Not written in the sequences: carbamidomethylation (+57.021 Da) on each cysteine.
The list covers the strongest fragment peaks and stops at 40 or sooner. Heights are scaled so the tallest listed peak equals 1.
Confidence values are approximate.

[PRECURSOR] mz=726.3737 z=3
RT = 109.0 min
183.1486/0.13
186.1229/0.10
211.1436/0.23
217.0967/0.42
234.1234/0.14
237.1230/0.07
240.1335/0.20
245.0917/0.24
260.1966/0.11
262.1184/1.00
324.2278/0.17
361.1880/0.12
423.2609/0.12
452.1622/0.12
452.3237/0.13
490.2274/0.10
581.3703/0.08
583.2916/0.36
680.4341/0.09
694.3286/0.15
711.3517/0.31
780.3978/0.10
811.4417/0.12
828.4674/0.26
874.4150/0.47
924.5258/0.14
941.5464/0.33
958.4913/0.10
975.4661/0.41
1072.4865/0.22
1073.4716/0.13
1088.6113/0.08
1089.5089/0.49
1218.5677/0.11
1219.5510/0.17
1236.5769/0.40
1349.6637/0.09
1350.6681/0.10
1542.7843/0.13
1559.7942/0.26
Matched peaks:
183.1486 internal-PL-CO
211.1436 internal-PL
234.1234 a2
245.0917 b2-NH3
260.1966 y2
262.1184 b2
324.2278 internal-PLI
361.1880 b3
423.2609 y3
452.1622 internal-YQC
452.3237 internal-KPLI
490.2274 b4
583.2916 y4
694.3286 y5-NH3
711.3517 y5
780.3978 y12(2+)
811.4417 b7-NH3
828.4674 b7
874.4150 y6
924.5258 b8-NH3
941.5464 b8
958.4913 y15(2+)
975.4661 y7
1072.4865 y8-NH3
1088.6113 b9
1089.5089 y8
1218.5677 y9-H2O
1219.5510 y9-NH3
1236.5769 y9
1349.6637 y10
1350.6681 y10 M+1
1542.7843 y12-NH3
1559.7942 y12
Best hit: FNVEKPLIFNTYQCYLK - 99%
Modifications: only the fixed ones | Elemental formula: C103H153N23O27S | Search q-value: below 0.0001 | Species: Homo sapiens | Measured neutral mass: 2176.099 Da | Order not fixed by the main ion series: F1-N2, P6-L7, L16-K17

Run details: The origin of the sample is Homo sapiens. Recorded for this sample: material: retinal pigment epithelium, organelle-enriched fraction; clinical group: early AMD (Minnesota Grading System stage 2). Proteins were subjected to digestion with trypsin. Data acquired on Orbitrap Fusion Lumos.